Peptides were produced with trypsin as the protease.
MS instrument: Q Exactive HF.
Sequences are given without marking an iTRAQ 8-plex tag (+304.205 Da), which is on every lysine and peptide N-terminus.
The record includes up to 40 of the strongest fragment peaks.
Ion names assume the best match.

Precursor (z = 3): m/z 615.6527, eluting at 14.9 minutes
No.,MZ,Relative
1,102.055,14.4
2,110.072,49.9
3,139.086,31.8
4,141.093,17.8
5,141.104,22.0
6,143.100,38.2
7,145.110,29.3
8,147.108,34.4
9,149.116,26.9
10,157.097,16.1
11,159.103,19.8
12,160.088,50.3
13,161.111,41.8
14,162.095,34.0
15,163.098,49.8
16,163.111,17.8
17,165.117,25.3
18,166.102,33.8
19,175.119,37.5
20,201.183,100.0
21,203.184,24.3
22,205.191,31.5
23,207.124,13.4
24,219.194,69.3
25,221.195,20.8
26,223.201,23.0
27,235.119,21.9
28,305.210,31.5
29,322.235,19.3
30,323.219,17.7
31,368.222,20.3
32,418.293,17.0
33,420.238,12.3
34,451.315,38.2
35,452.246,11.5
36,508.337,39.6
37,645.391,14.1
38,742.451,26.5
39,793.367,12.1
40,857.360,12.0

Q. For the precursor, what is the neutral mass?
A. 1843.936 Da, from (m/z − 1.00728) × 3.

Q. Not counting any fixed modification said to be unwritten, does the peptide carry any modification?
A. Yes. Modification(s): oxidation on M1 and oxidation on M2.

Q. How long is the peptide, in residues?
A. Residue count: 10.

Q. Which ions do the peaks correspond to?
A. 451.32 [y1] | 508.34 [y2] | 645.39 [y3] | 742.45 [y4] | 452.25 [b1] | 857.36 [b4] | 793.37 [b4-CH4SO] | 102.06 [imm. E] | 110.07 [imm. H] | 305.21 [tag ion]

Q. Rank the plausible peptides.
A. {"M(ox)M(ox)EEFVPHGK": "99%"}